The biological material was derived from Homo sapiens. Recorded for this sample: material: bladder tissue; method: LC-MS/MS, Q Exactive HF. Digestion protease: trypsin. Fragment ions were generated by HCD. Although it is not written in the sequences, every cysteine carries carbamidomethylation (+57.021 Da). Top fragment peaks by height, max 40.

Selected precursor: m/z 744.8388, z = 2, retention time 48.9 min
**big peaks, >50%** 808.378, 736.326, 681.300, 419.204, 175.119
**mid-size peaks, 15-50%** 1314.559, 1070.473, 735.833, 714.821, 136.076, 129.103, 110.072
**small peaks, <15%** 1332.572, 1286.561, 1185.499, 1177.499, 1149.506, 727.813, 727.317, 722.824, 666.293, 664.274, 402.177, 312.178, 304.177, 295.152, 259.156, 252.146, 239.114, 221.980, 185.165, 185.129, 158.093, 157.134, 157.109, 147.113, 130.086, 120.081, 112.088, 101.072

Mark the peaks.
175.119: y1 +R, 312.178: y2 +H, 808.378: y6, 1070.473: y8 +FD, 1185.499: y9 +D, 1332.572: y10 +F, 304.177: b2 +RF, 419.204: b3 +D, 681.300: b5 +FD, 1177.499: b9, 1314.559: b10 +H, 157.109: y1-H2O, 158.093: y1-NH3, 295.152: y2-NH3, 402.177: b3-NH3, 664.274: b5-NH3, 1149.506: a9, 1286.561: a10, 735.833: parent-H2O^2+, 736.326: parent-NH3^2+, 110.072: Imm-H, 112.088: Imm-R-NH3, 120.081: Imm-F, 136.076: Imm-Y

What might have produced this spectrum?
RFDFDYTTMHR [very strong, 99%]

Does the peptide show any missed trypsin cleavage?
1, on the C-terminal side of R1.

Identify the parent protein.
Ubiquitin carboxyl-terminal hydrolase 47 (USP47, Q96K76), residues 392 to 402.

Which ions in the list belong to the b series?
b2, b3, b5, b9 and b10.